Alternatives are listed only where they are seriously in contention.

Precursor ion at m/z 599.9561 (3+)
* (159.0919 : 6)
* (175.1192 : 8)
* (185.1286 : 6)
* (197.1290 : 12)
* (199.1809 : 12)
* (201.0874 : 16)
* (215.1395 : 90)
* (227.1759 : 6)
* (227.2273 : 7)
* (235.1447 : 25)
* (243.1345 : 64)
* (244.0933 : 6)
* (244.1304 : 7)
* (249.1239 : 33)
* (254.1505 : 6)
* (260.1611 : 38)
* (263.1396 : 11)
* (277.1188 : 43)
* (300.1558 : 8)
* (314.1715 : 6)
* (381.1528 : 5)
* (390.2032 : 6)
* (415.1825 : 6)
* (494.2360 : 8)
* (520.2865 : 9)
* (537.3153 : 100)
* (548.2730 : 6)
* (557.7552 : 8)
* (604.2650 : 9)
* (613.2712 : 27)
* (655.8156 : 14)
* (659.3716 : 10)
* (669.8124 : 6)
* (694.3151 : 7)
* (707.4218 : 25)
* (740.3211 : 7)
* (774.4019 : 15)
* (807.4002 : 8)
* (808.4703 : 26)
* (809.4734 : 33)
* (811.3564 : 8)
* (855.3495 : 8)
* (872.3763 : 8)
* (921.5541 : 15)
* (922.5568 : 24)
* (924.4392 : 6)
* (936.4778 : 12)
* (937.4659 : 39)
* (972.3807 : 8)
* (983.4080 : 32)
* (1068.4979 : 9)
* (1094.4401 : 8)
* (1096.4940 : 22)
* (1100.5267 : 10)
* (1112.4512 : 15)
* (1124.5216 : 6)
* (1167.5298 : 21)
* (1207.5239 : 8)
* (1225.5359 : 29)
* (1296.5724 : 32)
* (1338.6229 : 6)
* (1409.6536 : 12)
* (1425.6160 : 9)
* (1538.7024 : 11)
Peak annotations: y2 (260.1611), b2 (243.1345), b3 (300.1558), b4 (415.1825), b11 (1225.5359), b11^2+ (613.2712), b12 (1338.6229), b12^2+ (669.8124), b13 (1409.6536), b14 (1538.7024), b11-H2O (1207.5239), b11-H2O^2+ (604.2650), a2 (215.1395), int. IAE (314.1715), int. HDQ (381.1528), int. LHDQ (494.2360)
Likeliest peptide: LEGDSTELHDQIAELQ, strong, 85%
PTMs: none; Molecular formula: C75H120N20O31; Precursor error: +2.0 ppm; Intensity explained: 30%; Bonds covered: 7 of 15; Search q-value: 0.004; Precursor neutral mass: 1796.846 Da; Stretches of unproven order: L1-E2, S5-Q11, L15-Q16

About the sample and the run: The sample material stems from Danio rerio. Digestion protease: trypsin. The fragments were produced by HCD.